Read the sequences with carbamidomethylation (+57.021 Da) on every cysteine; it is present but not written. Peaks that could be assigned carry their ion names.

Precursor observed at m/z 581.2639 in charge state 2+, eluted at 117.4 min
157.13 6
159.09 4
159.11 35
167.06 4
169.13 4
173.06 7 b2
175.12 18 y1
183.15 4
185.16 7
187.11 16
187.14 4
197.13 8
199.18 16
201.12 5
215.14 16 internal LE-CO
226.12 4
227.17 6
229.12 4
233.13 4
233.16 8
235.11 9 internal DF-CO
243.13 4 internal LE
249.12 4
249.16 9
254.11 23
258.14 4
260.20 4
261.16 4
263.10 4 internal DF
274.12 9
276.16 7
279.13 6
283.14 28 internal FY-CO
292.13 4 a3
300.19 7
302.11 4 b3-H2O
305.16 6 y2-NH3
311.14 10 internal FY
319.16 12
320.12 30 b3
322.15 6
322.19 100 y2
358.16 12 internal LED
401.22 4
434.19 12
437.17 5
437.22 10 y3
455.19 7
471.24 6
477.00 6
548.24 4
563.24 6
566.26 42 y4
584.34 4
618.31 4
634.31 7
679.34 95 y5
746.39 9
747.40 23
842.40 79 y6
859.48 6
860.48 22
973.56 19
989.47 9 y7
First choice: GDFYLEDFR
Chance of being right: 99%
Mods: none | Formula: C54H72N12O17 | Precursor error: -0.5 ppm | Bonds covered: 7 of 8 | Source protein: ADP-ribosylglycohydrolase (draG, O66816) | Position in protein: 185-193 | Neutral mass: 1160.513 Da

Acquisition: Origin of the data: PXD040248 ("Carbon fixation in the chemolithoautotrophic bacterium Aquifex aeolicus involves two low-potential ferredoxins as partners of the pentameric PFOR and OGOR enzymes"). Organism(s): Aquifex aeolicus. Peptides were produced with trypsin as the protease. Precursors were fragmented using HCD; instrument: Q Exactive.